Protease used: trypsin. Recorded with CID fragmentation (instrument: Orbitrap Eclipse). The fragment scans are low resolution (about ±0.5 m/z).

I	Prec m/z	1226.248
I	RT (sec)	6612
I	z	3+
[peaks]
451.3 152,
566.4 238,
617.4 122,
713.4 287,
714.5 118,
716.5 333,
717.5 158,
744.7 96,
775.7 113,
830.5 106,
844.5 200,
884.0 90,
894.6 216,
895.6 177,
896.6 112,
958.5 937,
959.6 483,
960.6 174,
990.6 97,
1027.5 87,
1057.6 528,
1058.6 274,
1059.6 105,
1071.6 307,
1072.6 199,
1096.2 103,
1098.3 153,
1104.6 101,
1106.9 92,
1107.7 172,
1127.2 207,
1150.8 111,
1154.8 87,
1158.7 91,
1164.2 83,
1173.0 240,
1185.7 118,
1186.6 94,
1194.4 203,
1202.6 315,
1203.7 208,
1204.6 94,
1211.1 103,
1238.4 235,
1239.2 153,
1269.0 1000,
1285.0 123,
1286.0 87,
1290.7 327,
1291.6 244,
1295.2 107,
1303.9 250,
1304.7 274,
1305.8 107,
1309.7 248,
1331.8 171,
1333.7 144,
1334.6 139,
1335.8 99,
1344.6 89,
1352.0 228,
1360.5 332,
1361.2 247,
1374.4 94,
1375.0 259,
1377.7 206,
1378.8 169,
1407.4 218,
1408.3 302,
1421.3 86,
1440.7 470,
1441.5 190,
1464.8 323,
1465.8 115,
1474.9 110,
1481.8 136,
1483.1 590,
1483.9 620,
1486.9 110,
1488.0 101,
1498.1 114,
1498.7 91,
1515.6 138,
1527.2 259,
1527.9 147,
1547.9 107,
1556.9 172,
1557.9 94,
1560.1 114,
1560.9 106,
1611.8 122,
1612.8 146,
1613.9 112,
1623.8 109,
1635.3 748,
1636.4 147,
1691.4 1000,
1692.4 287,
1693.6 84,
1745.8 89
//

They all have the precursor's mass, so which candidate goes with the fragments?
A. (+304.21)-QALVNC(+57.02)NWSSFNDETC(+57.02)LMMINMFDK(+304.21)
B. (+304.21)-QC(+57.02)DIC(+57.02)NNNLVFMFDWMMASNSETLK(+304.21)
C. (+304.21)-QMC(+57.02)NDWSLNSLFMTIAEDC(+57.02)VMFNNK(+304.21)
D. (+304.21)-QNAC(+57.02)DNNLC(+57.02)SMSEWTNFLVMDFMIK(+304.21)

A, which is (+304.21)-QALVNC(+57.02)NWSSFNDETC(+57.02)LMMINMFDK(+304.21). b and y ions matched: 21 for A, 4 for B, 4 for C and 5 for D.

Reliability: 0.99
Fragment annotation: 958.5 y5 | 1483.1 b22(2+) | 959.6 y5 iso1 | 716.5 b4 | 1360.5 b20(2+) | 1290.7 b8 | 1464.8 b10 | 1202.6 y7 | 1071.6 y6 | 1408.3 b21-H2O(2+) | 713.4 y3 | 1303.9 b19(2+) | 1291.6 b8 iso1 | 1173.0 b17(2+) | 566.4 y2 | 1203.7 y7 iso1 | 1377.7 b9 | 1194.4 y17(2+) | 844.5 y4 | 1072.6 y6 iso1 | 1378.8 b9 iso1 | 717.5 b4 iso1 | 451.3 y1 | 1612.8 b11 iso1 | 1333.7 y8 | 1334.6 y8 iso1 | 617.4 b3 | 1611.8 b11 | 714.5 y3 iso1 | 1465.8 b10 iso1 | 1150.8 y16(2+) | 830.5 b5 | 1104.6 b7 | 990.6 b6 | 1344.6 y19(2+)